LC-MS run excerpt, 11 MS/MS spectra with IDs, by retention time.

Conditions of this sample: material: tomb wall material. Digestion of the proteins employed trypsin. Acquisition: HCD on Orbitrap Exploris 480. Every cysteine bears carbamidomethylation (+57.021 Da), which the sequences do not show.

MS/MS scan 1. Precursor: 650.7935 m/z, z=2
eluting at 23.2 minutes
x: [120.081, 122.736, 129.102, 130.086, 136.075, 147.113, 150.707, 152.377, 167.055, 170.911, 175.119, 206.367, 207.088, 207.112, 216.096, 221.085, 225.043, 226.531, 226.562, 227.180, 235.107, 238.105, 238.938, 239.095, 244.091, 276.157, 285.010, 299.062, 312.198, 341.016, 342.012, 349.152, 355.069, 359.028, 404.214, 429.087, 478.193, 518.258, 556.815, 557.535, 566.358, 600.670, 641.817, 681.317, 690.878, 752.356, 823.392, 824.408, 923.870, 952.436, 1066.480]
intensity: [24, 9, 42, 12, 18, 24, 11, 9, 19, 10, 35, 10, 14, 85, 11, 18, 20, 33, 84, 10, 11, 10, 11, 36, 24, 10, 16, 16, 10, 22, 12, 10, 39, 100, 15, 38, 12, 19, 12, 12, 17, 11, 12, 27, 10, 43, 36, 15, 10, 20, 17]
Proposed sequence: SFNEAAYNGAEK
ID confidence: 99%
Peak assignments:
120.081 imm(F)
129.102 y(1)-H2O
130.086 y(1)-NH3
136.075 imm(Y)
147.113 y(1)
207.112 a(2)
235.107 b(2)
276.157 y(2)
349.152 b(3)
404.214 y(4)
478.193 b(4)
518.258 y(5)
681.317 y(6)
752.356 y(7)
823.392 y(8)
952.436 y(9)
1066.480 y(10)

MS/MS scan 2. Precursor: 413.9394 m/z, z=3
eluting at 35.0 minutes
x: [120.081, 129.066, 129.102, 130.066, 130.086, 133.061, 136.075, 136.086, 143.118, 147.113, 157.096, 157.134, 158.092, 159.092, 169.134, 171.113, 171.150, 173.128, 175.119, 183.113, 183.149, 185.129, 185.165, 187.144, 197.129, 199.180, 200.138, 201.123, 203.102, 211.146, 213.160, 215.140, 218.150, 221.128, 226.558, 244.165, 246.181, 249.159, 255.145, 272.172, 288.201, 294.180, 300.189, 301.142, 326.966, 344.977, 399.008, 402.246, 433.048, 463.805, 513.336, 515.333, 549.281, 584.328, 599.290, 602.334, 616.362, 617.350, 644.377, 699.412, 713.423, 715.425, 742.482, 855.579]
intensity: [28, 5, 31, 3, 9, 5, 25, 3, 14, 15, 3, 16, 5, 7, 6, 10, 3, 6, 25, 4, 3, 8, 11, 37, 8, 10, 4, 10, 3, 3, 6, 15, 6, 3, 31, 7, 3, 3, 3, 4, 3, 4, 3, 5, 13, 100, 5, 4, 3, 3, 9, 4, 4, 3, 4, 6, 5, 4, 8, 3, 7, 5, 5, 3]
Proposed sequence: TIVALTKPVVAK
ID confidence: 99%
Peak assignments:
129.102 y(1)-H2O
130.086 y(1)-NH3
147.113 y(1)
187.144 a(2)
197.129 b(2)-H2O
200.138 y(2)-H2O
201.123 y(2)-NH3
215.140 b(2)
218.150 y(2)
300.189 y(3)-NH3
463.805 y(9)²⁺
513.336 y(5)
742.482 y(7)

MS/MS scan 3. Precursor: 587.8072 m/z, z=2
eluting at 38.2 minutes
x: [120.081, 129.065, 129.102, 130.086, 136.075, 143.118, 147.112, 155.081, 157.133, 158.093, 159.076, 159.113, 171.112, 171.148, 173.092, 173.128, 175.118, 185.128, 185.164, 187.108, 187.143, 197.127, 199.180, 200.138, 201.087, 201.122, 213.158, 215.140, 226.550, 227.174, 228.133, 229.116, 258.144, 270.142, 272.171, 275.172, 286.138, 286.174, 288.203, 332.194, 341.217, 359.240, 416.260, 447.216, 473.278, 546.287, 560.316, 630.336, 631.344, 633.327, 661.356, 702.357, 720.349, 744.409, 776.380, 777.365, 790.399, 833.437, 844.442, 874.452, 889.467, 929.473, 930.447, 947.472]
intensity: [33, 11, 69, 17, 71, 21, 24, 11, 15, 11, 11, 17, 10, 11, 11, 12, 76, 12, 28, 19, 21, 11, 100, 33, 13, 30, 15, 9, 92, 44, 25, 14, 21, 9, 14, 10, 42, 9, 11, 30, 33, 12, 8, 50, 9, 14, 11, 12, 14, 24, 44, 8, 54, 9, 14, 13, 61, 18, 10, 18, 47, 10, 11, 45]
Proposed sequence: DGLVETSGQLR
ID confidence: 98%
Peak assignments:
158.093 y(1)-NH3
175.118 y(1)
258.144 a(3)
286.138 b(3)
288.203 y(2)
416.260 y(3)
473.278 y(4)
560.316 y(5)
661.356 y(6)
790.399 y(7)
889.467 y(8)

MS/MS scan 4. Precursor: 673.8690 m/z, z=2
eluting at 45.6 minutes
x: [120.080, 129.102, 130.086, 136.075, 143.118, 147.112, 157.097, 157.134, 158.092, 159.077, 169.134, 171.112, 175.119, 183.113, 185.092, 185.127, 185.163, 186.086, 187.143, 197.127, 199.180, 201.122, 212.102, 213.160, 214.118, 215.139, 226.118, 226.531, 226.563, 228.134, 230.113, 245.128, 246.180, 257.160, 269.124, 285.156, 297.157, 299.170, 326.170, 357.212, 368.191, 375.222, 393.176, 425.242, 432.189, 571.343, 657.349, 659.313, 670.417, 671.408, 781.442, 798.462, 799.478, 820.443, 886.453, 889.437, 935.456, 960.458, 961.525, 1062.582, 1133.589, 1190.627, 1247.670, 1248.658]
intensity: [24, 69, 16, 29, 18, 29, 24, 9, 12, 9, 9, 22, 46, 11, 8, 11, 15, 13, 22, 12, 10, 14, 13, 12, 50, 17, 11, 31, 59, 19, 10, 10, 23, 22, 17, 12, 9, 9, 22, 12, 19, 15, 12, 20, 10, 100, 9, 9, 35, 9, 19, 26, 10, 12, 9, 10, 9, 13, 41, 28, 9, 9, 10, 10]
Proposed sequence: VGGATYQVPVEVK
ID confidence: 99%
Peak assignments:
129.102 a(2)
130.086 y(1)-NH3
136.075 imm(Y)
147.112 y(1)
157.097 b(2)
169.134 int(VP-CO)
186.086 int(GGA)
197.127 int(VP)
212.102 int(GAT-H2O)
214.118 b(3)
228.134 int(QV)
230.113 int(GAT)
246.180 y(2)
257.160 a(4)
285.156 b(4)
326.170 int(PVE)
357.212 y(3)-H2O
368.191 b(5)-H2O
375.222 y(3)
393.176 int(TYQ)
571.343 y(5)
659.313 b(7)-H2O
670.417 y(6)
781.442 y(7)-NH3
798.462 y(7)
961.525 y(8)
1062.582 y(9)
1190.627 y(11)
1247.670 y(12)

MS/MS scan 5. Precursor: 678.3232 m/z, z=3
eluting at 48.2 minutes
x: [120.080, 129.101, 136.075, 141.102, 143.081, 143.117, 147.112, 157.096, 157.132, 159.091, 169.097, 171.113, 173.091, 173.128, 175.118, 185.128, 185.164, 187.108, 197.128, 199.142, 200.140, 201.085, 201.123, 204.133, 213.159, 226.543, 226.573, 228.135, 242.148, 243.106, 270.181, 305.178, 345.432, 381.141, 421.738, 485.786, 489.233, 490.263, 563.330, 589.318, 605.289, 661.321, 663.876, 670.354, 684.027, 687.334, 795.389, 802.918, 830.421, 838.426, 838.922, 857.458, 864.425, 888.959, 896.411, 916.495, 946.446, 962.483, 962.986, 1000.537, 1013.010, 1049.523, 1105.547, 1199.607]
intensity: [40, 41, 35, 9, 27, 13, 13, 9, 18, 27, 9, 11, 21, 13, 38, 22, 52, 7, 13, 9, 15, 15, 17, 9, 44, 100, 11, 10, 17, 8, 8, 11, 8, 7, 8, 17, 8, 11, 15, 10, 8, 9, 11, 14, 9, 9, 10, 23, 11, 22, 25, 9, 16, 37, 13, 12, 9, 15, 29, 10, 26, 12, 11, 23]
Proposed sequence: AAVDSGWM(ox)PHTFQVGQTGK
ID confidence: 90%
Peak assignments:
120.080 imm(F)
129.101 y(1)-H2O
143.081 b(2)
147.112 y(1)
159.091 imm(W)
187.108 y(2)-NH3
204.133 y(2)
242.148 b(3)
305.178 y(3)
490.263 y(5)
589.318 y(6)
896.411 y(16)²⁺
1199.607 y(11)

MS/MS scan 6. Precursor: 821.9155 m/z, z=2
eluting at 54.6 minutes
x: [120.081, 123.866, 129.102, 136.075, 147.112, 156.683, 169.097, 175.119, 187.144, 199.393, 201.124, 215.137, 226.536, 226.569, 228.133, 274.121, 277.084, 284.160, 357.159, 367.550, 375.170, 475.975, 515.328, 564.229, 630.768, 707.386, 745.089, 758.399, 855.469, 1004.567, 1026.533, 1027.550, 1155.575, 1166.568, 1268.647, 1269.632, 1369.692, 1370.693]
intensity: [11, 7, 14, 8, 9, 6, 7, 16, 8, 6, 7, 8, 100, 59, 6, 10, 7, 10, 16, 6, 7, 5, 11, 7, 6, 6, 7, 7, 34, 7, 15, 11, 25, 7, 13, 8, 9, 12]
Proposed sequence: ICTIEGNPGADNILR
ID confidence: 99%
Peak assignments:
175.119 y(1)
274.121 b(2)
357.159 b(3)-H2O
375.170 b(3)
515.328 y(4)
855.469 y(8)
1026.533 y(10)
1155.575 y(11)
1268.647 y(12)
1369.692 y(13)
1370.693 y(13) isotope

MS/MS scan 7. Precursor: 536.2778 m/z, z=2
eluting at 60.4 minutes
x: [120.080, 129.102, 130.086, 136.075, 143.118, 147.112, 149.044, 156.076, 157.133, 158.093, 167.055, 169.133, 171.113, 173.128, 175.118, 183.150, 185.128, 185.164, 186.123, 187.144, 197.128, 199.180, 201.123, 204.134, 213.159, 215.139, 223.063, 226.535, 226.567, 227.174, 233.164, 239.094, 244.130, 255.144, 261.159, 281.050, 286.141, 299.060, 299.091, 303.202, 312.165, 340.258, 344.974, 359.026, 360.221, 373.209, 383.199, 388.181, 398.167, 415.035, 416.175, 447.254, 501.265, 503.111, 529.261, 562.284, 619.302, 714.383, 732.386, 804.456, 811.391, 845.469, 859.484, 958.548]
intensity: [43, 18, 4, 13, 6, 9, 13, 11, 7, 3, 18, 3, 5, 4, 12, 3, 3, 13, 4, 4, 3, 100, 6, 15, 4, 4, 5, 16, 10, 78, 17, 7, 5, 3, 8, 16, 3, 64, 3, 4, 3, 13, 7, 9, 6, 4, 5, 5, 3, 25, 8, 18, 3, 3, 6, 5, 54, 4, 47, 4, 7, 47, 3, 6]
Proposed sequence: FLADLEAGVH
ID confidence: 90%
Peak assignments:
120.080 imm(F)
156.076 y(1)
233.164 a(2)
255.144 y(2)
261.159 b(2)
312.165 y(3)
383.199 y(4)
811.391 y(8)

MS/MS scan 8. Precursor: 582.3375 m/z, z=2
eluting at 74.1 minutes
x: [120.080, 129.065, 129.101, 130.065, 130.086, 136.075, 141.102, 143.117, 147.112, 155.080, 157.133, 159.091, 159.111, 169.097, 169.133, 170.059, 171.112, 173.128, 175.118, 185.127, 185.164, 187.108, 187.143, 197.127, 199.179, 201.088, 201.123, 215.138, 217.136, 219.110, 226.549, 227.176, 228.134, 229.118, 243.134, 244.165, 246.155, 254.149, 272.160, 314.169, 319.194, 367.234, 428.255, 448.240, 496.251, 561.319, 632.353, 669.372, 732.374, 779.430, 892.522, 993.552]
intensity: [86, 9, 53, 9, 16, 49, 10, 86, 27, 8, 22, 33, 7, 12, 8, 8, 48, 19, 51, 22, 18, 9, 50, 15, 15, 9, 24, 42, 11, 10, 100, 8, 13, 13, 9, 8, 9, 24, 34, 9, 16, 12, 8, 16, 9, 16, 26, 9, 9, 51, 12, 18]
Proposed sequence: GITLFAIEATK
ID confidence: 99%
Peak assignments:
120.080 imm(F)
129.101 y(1)-H2O
130.086 y(1)-NH3
143.117 a(2)
147.112 y(1)
157.133 int(AI-CO)
171.112 b(2)
185.127 int(AI)
187.143 int(IT-CO)
197.127 int(IT-H2O)
201.088 int(EA)
215.138 int(IT)
243.134 int(IE)
244.165 a(3)
254.149 b(3)-H2O
272.160 b(3)
314.169 int(AIE)
319.194 y(3)
367.234 b(4)-H2O
448.240 y(4)
561.319 y(5)
632.353 y(6)
779.430 y(7)
892.522 y(8)
993.552 y(9)

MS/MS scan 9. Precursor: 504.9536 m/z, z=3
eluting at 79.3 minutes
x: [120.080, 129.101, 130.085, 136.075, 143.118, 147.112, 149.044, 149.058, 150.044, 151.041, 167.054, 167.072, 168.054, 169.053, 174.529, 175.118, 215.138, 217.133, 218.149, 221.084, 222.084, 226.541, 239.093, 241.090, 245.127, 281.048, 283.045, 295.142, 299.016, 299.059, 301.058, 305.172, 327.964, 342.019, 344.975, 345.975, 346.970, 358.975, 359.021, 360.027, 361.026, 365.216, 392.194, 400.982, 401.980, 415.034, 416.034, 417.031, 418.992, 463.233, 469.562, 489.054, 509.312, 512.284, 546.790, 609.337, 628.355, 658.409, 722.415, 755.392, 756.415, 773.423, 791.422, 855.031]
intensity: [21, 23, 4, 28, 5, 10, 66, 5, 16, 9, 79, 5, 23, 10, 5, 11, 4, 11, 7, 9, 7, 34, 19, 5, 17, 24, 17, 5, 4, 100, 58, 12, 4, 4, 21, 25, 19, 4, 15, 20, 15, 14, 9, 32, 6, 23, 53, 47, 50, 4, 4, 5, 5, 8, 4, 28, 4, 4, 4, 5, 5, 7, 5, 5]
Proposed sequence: EGVKLTYLPFFAK
ID confidence: 90%
Peak assignments:
120.080 imm(F)
129.101 y(1)-H2O
130.085 y(1)-NH3
136.075 imm(Y)
147.112 y(1)
218.149 y(2)
305.172 y(5)²⁺
365.216 y(3)
512.284 y(4)
609.337 y(5)
628.355 b(6)
722.415 y(6)
773.423 b(7)-H2O
791.422 b(7)

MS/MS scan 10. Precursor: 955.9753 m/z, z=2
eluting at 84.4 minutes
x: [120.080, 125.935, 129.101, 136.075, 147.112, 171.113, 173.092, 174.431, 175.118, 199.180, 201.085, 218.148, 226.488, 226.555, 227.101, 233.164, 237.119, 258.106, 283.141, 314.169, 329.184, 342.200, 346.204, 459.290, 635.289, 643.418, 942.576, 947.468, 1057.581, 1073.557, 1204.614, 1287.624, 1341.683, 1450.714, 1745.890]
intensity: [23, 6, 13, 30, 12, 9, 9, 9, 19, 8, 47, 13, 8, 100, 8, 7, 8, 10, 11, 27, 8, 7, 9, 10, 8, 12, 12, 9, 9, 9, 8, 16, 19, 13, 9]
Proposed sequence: AEIFYDDDADLALIQAK
ID confidence: 99%
Peak assignments:
120.080 imm(F)
129.101 y(1)-H2O
136.075 imm(Y)
147.112 y(1)
173.092 a(2)
201.085 b(2)
218.148 y(2)
314.169 b(3)
329.184 y(3)-NH3
346.204 y(3)
459.290 y(4)
643.418 y(6)
942.576 y(9)
947.468 precursor-NH3²⁺
1057.581 y(10)
1287.624 y(12)
1450.714 y(13)

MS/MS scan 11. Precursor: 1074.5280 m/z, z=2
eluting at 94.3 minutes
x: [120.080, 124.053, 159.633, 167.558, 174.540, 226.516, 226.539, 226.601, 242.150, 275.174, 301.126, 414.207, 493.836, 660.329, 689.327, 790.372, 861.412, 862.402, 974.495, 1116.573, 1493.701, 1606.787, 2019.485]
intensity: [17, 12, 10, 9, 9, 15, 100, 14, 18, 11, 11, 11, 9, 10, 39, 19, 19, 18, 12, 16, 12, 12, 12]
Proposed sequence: IQGGWLDFDAAIATPDQMAK
ID confidence: 90%
Peak assignments:
120.080 imm(F)
242.150 b(2)
689.327 y(6)
790.372 y(7)
861.412 y(8)
974.495 y(9)
1116.573 y(11)
1493.701 y(14)
1606.787 y(15)